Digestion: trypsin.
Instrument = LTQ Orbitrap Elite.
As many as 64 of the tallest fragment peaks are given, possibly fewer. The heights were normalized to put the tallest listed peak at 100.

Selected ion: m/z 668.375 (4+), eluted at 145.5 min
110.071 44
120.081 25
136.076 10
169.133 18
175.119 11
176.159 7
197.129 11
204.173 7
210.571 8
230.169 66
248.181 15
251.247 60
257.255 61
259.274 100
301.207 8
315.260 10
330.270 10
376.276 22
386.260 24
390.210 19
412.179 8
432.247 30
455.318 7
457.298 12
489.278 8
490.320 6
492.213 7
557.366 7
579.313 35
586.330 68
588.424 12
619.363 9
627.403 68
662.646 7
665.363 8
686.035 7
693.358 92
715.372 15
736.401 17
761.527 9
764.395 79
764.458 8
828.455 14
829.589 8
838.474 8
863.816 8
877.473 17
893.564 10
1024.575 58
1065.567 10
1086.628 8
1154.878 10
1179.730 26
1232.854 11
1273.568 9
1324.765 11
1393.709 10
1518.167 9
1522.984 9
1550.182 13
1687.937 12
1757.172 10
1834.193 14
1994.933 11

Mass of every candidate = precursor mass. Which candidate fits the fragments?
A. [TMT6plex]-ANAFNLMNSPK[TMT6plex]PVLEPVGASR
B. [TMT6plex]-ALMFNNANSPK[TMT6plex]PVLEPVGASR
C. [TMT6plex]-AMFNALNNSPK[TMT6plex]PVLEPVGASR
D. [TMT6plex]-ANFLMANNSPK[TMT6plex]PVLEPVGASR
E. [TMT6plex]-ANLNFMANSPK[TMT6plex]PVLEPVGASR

Candidate C. b and y ions matched in the spectrum: 8 for A, 8 for B, 13 for C, 9 for D and 8 for E.

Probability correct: 0.99
Annotation:
120.081  Imm-F
175.119  y1+
230.169  intact tag
301.207  b1+
390.210  y4+
432.247  b2+
489.278  y5+
579.313  b3+
586.330  y6+
665.363  a4+
693.358  b4+
715.372  y7+
736.401  a5+
764.395  b5+
828.455  y8+
877.473  b6+
893.564  int PK[TMT6plex]PVLE
1024.575  y10+